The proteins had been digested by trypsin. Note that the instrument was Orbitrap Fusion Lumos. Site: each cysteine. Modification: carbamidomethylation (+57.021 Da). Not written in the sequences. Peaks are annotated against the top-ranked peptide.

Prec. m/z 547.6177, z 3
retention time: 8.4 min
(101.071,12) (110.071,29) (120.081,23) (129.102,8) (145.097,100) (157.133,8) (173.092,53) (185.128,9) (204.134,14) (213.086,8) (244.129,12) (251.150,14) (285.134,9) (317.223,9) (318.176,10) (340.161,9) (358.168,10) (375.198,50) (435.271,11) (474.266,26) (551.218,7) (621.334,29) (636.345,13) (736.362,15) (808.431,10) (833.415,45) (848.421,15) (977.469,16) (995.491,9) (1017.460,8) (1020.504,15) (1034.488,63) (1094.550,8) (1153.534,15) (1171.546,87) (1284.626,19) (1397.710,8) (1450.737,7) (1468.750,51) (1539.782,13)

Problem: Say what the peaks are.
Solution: 204.134 = y2, 318.176 = y3, 375.198 = y4, 474.266 = y5, 621.334 = y6, 736.362 = y7, 833.415 = y8, 977.469 = y10, 1034.488 = y11, 1171.546 = y12, 1284.626 = y13, 1397.710 = y14, 1468.750 = y15, 1539.782 = y16, 173.092 = b2, 244.129 = b3, 808.431 = b9, 1020.504 = b11, 129.102 = y1-H2O, 358.168 = y4-NH3, 1017.460 = y11-NH3, 1153.534 = y12-H2O, 1450.737 = y15-H2O, 145.097 = a2, 157.133 = int(AI-CO), 185.128 = int(AI), 213.086 = int(PD), 251.150 = int(LH), 435.271 = int(AILH), 110.071 = immonium H, 120.081 = immonium F

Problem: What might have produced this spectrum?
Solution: TAAILHGGSPDFVGNGK
Match confidence: 99%

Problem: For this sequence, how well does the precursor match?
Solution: Theory gives m/z 547.6179; the error is then -0.3 ppm.

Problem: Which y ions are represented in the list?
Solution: y2, y3, y4, y5, y6, y7, y8, y10, y11, y12, y13, y14, y15 and y16.

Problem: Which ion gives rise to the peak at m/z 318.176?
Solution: That peak, m/z 318.176, is y3: the last 3 residues (NGK), charge 1+.

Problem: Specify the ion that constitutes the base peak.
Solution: m/z 145.097 is identified as a2, representing the first 2 residues (TA), charge 1+, minus CO.